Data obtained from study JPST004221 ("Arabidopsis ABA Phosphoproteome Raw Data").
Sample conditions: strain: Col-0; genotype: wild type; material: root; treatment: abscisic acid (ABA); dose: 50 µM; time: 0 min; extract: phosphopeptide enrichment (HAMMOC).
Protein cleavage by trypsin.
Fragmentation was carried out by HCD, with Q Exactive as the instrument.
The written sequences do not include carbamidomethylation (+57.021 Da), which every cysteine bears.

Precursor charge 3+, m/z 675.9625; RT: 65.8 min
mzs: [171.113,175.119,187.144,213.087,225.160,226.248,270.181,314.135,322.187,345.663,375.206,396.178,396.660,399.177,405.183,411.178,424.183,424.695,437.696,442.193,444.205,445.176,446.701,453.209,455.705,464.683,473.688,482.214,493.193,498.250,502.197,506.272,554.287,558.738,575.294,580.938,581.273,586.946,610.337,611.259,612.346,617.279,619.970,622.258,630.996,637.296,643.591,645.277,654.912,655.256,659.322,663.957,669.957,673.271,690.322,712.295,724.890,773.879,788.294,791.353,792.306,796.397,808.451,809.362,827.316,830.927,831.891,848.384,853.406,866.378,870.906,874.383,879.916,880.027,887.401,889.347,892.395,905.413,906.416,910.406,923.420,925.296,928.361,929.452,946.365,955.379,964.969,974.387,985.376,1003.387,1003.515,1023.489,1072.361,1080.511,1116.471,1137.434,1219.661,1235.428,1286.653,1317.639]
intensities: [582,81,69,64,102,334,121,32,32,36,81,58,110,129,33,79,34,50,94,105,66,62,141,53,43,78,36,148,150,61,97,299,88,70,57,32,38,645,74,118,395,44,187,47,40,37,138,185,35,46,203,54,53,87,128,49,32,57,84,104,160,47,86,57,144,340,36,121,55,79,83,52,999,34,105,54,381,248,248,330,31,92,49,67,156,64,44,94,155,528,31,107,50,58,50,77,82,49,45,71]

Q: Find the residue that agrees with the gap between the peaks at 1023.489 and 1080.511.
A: Observed 57.022, residue mass 57.021, matched to glycine (G).

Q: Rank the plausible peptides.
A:
  FNHPDPTTIGGTDS[+79.9663]PSFR | 99%

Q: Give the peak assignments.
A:
y1	175.119
internal DPT	314.135
y2	322.187
y6-98^2	345.663
b7-18^2	396.178
b3	399.177
b7^2	405.183
y8-98^2	424.695
y7^2	445.176
b8-18^2	446.701
y9-98^2	453.209
b8^2	455.705
y8-18^2	464.683
y8^2	473.688
y9-18^2	493.193
y9^2	502.197
y4	506.272
y10^2	558.738
y5-98	575.294
b5	611.259
y5-18	655.256
y13-98^2	659.322
prec-18^3	669.957
y5	673.271
y6-98	690.322
y6	788.294
b7-18	791.353
b7	809.362
y8-98	848.384
y7	889.347
b8-18	892.395
y9-98	905.413
y9-98 13C	906.416
b8	910.406
y8-18	928.361
y8	946.365
y9-18	985.376
y9	1003.387
b9	1023.489
b10	1080.511
y10	1116.471
y13-98	1317.639

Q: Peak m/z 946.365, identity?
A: m/z 946.365 corresponds to y8, i.e. the last 8 residues (GTDSPSFR), charge 1+.